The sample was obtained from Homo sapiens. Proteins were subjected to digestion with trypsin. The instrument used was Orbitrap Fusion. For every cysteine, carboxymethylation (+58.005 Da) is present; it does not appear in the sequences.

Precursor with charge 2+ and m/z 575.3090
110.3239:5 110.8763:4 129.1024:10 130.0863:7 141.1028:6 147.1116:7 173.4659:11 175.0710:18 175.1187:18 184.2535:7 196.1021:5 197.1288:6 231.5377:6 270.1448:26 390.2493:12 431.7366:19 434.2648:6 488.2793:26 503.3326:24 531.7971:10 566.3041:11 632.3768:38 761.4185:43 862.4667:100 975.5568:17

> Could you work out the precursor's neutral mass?
From (m/z − 1.00728) × 2 we get 1148.603 Da.

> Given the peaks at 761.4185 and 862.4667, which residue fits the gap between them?
The distance between the peaks is 101.0482, which fits the residue mass of threonine (T), 101.0477.

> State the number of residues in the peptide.
10 residues long.

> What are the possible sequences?
  SSLTEEISKR | 99%

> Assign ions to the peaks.
862.4667	y7
761.4185	y6
632.3768	y5
488.2793	y8++
270.1448	b3-H2O
503.3326	y4
431.7366	y7++
175.0710	b2
175.1187	y1
975.5568	y8
390.2493	y3
566.3041	parent-H2O++
531.7971	y9++

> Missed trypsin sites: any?
The peptide has 1, after K9.

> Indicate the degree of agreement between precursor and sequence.
Error in ppm: -0.2 (calculated m/z 575.3091).

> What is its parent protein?
Protein ERGIC-53 (LMAN1, P49257), residues 364 to 373.